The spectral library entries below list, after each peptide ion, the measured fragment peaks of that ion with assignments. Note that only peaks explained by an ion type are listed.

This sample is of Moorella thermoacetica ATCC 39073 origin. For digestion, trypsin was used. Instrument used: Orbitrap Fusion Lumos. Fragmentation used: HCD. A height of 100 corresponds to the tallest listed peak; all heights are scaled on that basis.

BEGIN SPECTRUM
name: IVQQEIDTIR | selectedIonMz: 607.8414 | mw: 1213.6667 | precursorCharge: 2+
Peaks
	175.119 (62) "y1"
	185.165 (22) "a2"
	288.203 (100) "y2"
	341.219 (39) "b3"
	389.252 (25) "y3"
	492.759 (23) "y8-H2O^2"
	493.251 (24) "y8-NH3^2"
	504.278 (38) "y4"
	746.406 (14) "y6"
	874.466 (22) "y7"
	985.494 (21) "y8-NH3"
	1002.524 (23) "y8"
END SPECTRUM
How sure: firm, 99%

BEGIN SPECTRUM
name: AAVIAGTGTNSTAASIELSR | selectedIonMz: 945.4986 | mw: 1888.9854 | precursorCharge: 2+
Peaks
	143.082 (9) "b2"
	175.119 (21) "y1"
	185.165 (6) "internal-VI-CO"
	213.159 (5) "internal-VI"
	242.150 (73) "b3"
	262.151 (8) "y2"
	327.241 (10) "a4"
	355.234 (18) "b4"
	375.235 (14) "y3"
	398.275 (5) "a5"
	426.272 (5) "b5"
	483.291 (4) "b6"
	504.278 (11) "y4"
	617.367 (8) "y5"
	704.397 (23) "y6"
	775.429 (27) "y7"
	846.465 (22) "y8"
	947.514 (28) "y9"
	1034.547 (24) "y10"
	1131.569 (5) "y11-NH3"
	1148.591 (27) "y11"
	1249.644 (25) "y12"
	1288.664 (4) "y13-H2O"
	1306.658 (64) "y13"
	1407.693 (33) "y14"
	1447.712 (6) "y15-NH3"
	1464.732 (100) "y15"
	1518.757 (6) "y16-NH3"
	1535.766 (74) "y16"
	1648.855 (11) "y17"
END SPECTRUM
How sure: firm, 99%

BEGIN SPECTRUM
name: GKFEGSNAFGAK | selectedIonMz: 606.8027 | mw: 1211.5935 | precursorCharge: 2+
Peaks
	120.081 (14) "immonium F"
	129.102 (100) "y1-H2O"
	130.086 (13) "y1-NH3"
	147.113 (24) "y1"
	169.097 (12) "b2-NH3"
	186.124 (50) "b2"
	275.171 (19) "y3"
	315.182 (13) "b3-H2O"
	333.193 (19) "b3"
	422.242 (20) "y4"
	493.280 (15) "y5"
	694.352 (8) "y7"
	751.377 (45) "y8"
	862.407 (7) "y9-H2O"
	880.414 (37) "y9"
	1027.487 (59) "y10"
END SPECTRUM
How sure: firm, 99%

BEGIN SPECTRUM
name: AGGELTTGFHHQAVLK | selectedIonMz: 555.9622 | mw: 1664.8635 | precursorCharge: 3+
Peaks
	110.072 (9) "immonium H"
	129.066 (42) "b2"
	129.102 (27) "y1-H2O"
	130.087 (21) "y1-NH3"
	141.066 (18) "internal-TG-H2O"
	147.113 (43) "y1"
	159.077 (18) "internal-TG"
	186.087 (26) "b3"
	187.071 (39) "internal-GE"
	197.129 (10) "internal-LT-H2O"
	215.139 (14) "internal-LT"
	242.186 (8) "y2-H2O"
	243.134 (7) "internal-EL"
	244.093 (39) "internal-GGE"
	260.197 (51) "y2"
	287.135 (15) "a4"
	300.156 (9) "internal-GEL"
	315.130 (22) "b4"
	357.178 (8) "internal-GGEL"
	359.265 (13) "y3"
	416.744 (15) "y7^2"
	430.303 (13) "y4"
	436.234 (7) "internal-HQAV"
	518.787 (26) "y9^2"
	558.364 (16) "y5"
	560.311 (9) "y10-H2O^2"
	569.312 (63) "y10^2"
	610.831 (14) "y11-H2O^2"
	618.791 (12) "b12^2"
	619.836 (100) "y11^2"
	667.370 (13) "y12-H2O^2"
	676.378 (66) "y12^2"
	695.422 (38) "y6"
	731.893 (10) "y13-H2O^2"
	740.899 (9) "y13^2"
	769.412 (19) "y14^2"
	797.921 (38) "y15^2"
	832.478 (30) "y7"
	1036.571 (22) "y9"
	1137.620 (22) "y10"
	1238.661 (18) "y11"
END SPECTRUM
How sure: firm, 99%

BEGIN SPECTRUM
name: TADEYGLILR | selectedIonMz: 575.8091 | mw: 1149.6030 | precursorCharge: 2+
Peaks
	136.076 (25) "immonium Y"
	145.097 (54) "a2"
	173.092 (29) "b2"
	175.119 (41) "y1"
	288.116 (17) "b3"
	288.203 (10) "y2"
	401.288 (13) "y3"
	417.164 (6) "b4"
	514.369 (8) "y4"
	571.395 (52) "y5"
	863.497 (38) "y7"
	978.525 (100) "y8"
	1049.567 (8) "y9"
END SPECTRUM
How sure: firm, 99%